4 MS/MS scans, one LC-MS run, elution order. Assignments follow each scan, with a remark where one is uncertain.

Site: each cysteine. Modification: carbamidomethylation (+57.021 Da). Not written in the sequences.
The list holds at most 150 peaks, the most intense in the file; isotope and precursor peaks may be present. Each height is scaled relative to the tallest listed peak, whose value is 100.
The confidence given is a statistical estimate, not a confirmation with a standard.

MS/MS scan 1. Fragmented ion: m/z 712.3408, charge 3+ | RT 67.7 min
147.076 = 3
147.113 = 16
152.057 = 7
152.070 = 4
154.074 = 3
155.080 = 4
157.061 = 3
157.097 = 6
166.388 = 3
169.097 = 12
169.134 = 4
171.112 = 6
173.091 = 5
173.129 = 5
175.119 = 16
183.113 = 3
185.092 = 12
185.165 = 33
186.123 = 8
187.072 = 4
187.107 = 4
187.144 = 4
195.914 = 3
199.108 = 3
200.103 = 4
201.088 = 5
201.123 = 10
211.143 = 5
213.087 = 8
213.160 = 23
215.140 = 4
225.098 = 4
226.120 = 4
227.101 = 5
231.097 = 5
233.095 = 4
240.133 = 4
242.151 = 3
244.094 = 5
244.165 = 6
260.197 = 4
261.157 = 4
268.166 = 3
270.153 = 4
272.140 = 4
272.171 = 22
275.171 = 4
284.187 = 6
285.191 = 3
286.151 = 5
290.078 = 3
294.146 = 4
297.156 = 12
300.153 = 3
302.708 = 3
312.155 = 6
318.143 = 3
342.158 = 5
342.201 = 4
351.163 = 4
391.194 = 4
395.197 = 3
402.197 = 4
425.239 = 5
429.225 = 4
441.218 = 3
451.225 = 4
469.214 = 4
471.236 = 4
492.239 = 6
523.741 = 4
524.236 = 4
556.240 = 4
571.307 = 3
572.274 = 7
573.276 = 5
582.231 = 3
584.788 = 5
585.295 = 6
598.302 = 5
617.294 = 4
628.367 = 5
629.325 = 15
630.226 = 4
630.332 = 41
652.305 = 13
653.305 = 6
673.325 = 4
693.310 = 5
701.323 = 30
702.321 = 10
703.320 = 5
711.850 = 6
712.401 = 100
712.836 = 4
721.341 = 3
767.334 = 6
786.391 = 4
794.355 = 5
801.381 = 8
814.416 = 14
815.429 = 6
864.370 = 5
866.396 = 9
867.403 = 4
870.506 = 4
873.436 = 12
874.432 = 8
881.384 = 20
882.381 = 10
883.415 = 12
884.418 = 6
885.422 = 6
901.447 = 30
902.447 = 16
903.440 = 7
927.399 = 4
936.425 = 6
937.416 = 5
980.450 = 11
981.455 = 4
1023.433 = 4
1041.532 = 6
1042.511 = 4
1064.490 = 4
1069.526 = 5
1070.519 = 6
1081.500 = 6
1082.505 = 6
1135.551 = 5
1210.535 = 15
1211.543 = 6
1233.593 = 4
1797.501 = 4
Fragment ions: 147.113 [y(1)], 272.140 [b(2)], 294.146 [y(2)], 297.156 [int PAQ], 342.158 [b(6)-H2O^2], 351.163 [b(6)^2], 441.218 [y(3)], 451.225 [b(8)^2], 471.236 [b(4)], 523.741 [y(9)-H2O^2], 524.236 [y(9)-NH3^2], 556.240 [y(4)], 572.274 [b(5)], 573.276 [b(5) 13C], 673.325 [a(6)], 693.310 [y(5)], 701.323 [b(6)], 702.321 [b(6) 13C], 703.320 [b(6) 13C2], 794.355 [y(6)], 814.416 [b(7)], 883.415 [b(8)-H2O], 884.418 [b(8)-H2O 13C], 885.422 [b(8)-H2O 13C2], 901.447 [b(8)], 902.447 [b(8) 13C], 936.425 [y(8)], 980.450 [y(18)-NH3^2], 1041.532 [a(10)], 1064.490 [y(9)], 1069.526 [b(10)]
Proposed sequence: RDAQTELSPAQAATHDFM[Oxidation]K as its M+2 isotope (firm)

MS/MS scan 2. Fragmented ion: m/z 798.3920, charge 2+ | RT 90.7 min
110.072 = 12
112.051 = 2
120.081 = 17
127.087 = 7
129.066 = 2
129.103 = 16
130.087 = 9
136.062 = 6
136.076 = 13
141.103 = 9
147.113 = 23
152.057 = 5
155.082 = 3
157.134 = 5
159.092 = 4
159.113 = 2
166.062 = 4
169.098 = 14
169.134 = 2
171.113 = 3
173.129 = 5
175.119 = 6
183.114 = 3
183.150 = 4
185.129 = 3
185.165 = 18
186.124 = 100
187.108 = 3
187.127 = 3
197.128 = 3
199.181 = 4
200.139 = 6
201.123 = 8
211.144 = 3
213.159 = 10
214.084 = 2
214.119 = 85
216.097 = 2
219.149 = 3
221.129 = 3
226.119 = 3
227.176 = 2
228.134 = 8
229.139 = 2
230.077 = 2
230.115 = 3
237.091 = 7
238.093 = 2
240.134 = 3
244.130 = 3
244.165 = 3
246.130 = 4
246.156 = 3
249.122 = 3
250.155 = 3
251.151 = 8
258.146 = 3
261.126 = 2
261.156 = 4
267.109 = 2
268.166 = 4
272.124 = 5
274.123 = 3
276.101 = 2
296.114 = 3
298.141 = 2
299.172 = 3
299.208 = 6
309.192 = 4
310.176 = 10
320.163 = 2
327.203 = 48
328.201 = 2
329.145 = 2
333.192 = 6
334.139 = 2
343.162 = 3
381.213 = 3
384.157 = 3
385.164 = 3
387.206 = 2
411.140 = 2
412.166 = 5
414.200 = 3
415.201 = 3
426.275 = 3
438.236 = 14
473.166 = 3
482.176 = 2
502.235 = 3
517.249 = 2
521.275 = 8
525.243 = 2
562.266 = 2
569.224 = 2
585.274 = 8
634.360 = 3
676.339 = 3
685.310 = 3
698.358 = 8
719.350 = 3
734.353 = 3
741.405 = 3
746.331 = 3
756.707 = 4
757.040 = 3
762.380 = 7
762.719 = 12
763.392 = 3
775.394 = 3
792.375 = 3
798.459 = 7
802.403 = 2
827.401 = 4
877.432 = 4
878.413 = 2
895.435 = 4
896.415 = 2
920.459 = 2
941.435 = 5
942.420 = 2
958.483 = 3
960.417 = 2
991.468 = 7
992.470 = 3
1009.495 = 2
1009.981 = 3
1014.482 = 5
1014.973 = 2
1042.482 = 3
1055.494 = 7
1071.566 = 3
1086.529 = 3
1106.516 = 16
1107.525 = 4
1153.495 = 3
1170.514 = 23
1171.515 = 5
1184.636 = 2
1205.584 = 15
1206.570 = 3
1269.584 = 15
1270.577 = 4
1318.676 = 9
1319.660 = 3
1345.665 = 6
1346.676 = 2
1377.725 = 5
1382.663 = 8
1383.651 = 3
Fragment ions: 129.066 [int GA], 129.103 [y(1)-H2O], 130.087 [y(1)-NH3], 136.076 [immonium Y], 147.113 [y(1)], 185.165 [int VL-CO], 186.124 [a(2)], 187.127 [a(2) 13C], 213.159 [int VL], 214.119 [b(2)], 230.077 [int DN], 261.126 [int LM[Oxidation]], 276.101 [int M[Oxidation]GA], 299.208 [a(3)], 309.192 [b(3)-H2O], 310.176 [y(2)], 327.203 [b(3)], 329.145 [int VDN], 381.213 [y(3)], 414.200 [y(7)^2], 426.275 [b(4)], 438.236 [y(4)], 473.166 [int DNNE], 521.275 [y(5)-CH4SO], 585.274 [y(5)], 634.360 [y(6)-CH4SO], 698.358 [y(6)], 827.401 [y(7)], 941.435 [y(8)], 1055.494 [y(9)], 1106.516 [y(10)-CH4SO], 1107.525 [y(10)-CH4SO 13C], 1153.495 [y(10)-NH3], 1170.514 [y(10)], 1171.515 [y(10) 13C], 1205.584 [y(11)-CH4SO], 1269.584 [y(11)], 1270.577 [y(11) 13C], 1382.663 [y(12)]
Proposed sequence: NVLVDNNELM[Oxidation]GAYK (firm)

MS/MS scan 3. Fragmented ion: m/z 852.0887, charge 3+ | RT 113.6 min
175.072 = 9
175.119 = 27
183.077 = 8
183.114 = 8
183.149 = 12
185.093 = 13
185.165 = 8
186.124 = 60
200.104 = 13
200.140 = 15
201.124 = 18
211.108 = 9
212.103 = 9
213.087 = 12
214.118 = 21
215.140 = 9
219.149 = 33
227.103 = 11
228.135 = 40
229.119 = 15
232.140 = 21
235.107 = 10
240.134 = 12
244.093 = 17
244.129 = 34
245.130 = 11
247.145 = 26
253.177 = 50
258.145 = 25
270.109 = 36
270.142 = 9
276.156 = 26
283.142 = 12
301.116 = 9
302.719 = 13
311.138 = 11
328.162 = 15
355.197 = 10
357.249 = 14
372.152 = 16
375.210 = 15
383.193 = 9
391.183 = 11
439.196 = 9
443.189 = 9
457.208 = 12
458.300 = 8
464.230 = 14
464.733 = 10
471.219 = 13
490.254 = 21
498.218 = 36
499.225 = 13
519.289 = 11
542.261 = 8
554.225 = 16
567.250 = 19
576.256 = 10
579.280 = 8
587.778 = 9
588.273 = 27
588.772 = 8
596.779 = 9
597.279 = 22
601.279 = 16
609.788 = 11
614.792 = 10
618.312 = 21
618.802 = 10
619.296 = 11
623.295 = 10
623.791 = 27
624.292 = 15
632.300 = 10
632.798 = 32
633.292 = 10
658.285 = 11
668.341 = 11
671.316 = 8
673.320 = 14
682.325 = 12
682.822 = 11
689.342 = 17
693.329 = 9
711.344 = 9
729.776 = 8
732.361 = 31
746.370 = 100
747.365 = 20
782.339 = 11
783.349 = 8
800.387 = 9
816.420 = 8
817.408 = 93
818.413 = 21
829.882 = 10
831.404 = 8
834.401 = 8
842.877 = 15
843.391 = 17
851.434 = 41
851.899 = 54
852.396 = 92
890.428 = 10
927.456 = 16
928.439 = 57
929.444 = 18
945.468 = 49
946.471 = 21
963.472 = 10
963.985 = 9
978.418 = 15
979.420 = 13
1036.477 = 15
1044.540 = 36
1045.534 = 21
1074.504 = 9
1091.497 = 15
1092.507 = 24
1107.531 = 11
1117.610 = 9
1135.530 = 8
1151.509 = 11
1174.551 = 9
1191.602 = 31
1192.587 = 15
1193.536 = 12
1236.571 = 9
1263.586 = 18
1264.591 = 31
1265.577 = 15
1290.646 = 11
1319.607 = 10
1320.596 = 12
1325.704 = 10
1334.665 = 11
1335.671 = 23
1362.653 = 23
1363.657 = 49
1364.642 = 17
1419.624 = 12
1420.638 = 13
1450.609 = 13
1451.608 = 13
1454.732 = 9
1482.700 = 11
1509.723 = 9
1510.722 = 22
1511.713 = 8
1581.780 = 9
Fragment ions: 200.104 [int QA], 200.140 [a(2)], 201.124 [int VE-CO], 211.108 [b(2)-NH3], 219.149 [int VF-CO], 228.135 [b(2)], 229.119 [int VE], 235.107 [int SF], 244.093 [int QD], 247.145 [int VF], 258.145 [y(2)-H2O], 276.156 [y(2)], 328.162 [int QAGA], 372.152 [int GAQD], 464.230 [y(9)-H2O^2], 464.733 [y(9)-H2O^2 13C], 490.254 [y(4)], 588.273 [b(10)-H2O^2], 588.772 [b(10)-H2O^2 13C], 597.279 [b(10)^2], 601.279 [y(5)-NH3], 618.312 [y(5)], 623.791 [b(11)-H2O^2], 624.292 [b(11)-H2O^2 13C], 632.798 [b(11)^2], 673.320 [b(12)-H2O^2], 682.325 [b(12)^2], 682.822 [b(12)^2 13C], 689.342 [y(6)], 746.370 [y(7)], 747.365 [y(20)^3], 800.387 [y(8)-NH3], 817.408 [y(8)], 818.413 [y(8) 13C], 831.404 [b(7)-NH3], 927.456 [y(9)-H2O], 928.439 [y(9)-NH3], 929.444 [y(9)-NH3 13C], 945.468 [y(9)], 946.471 [y(9) 13C], 963.472 [b(8)], 1044.540 [y(10)], 1045.534 [y(10) 13C], 1074.504 [b(9)-H2O], 1092.507 [b(9)], 1191.602 [y(11)], 1193.536 [b(10)], 1264.591 [b(11)], 1363.657 [b(12)], 1510.722 [b(13)], 1511.713 [b(13) 13C]
Proposed sequence: LNSFTERDQ[Deamidated]TAVFVQAGAQDVEK (tentative) / LN[Deamidated]SFTERDQTAVFVQAGAQDVEK (tentative)
Same sequence; the site is what is uncertain.

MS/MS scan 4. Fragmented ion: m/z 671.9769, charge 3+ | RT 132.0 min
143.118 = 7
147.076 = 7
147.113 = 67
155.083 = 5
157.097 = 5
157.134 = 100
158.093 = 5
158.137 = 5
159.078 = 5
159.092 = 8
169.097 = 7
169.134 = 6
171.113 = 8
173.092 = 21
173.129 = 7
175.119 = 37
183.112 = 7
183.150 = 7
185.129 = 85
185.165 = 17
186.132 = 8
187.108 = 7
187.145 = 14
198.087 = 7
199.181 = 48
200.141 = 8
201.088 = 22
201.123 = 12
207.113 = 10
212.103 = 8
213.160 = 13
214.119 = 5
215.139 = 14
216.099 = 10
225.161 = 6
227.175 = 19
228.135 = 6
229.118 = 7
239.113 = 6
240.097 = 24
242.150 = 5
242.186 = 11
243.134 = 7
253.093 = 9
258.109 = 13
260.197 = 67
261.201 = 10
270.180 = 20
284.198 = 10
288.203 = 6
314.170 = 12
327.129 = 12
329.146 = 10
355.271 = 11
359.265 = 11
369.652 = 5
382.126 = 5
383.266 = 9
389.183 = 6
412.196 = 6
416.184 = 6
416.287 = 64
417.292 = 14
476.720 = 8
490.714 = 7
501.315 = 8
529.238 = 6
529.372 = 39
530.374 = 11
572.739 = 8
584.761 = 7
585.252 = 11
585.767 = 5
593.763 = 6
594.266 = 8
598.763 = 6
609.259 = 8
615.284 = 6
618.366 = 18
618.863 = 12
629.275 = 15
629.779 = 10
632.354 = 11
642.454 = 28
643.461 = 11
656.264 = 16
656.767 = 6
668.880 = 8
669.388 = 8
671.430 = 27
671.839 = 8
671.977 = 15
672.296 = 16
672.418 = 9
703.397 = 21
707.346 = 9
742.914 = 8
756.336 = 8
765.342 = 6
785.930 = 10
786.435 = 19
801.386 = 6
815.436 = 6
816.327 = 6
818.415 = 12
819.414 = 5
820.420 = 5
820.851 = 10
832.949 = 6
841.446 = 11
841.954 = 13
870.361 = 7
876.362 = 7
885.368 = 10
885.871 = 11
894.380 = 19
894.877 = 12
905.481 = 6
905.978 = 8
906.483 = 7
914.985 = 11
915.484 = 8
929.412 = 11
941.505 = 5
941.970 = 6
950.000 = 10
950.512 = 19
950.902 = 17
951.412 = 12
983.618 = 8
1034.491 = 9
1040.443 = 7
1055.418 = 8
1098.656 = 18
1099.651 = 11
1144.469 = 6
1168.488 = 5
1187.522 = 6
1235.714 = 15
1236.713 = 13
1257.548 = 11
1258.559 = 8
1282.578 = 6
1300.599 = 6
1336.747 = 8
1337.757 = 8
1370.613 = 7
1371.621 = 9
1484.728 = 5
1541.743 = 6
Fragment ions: 158.093 [y(1)-NH3], 175.119 [y(1)], 199.181 [a(2)], 227.175 [b(2)], 288.203 [y(2)], 501.315 [y(4)], 632.354 [y(5)], 671.977 [precursor^3], 703.397 [y(6)], 756.336 [y(13)-H2O^2], 765.342 [y(13)^2], 801.386 [y(7)-NH3], 818.415 [y(7)], 819.414 [y(7) 13C], 820.420 [y(7) 13C2], 820.851 [y(14)-H2O^2], 885.368 [y(15)-H2O^2], 885.871 [y(15)-H2O^2 13C], 894.380 [y(15)^2], 894.877 [y(15)^2 13C], 1034.491 [y(9)]
Proposed sequence: LLEESQLESEDAMNVLR with a calcium ion in place of two protons (+37.947 Da) (unlocalised) (fair)

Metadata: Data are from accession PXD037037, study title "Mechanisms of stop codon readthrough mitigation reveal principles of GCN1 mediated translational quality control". The study's record names Caenorhabditis elegans and Homo sapiens. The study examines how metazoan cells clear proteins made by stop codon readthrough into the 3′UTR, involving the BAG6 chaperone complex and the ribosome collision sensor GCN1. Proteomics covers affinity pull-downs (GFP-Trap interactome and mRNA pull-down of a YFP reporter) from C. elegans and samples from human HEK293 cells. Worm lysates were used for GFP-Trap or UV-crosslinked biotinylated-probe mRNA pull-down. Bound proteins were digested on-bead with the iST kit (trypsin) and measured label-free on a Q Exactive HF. The peptides come from proteins digested with trypsin. MS2 spectra: HCD, acquired on Q Exactive HF.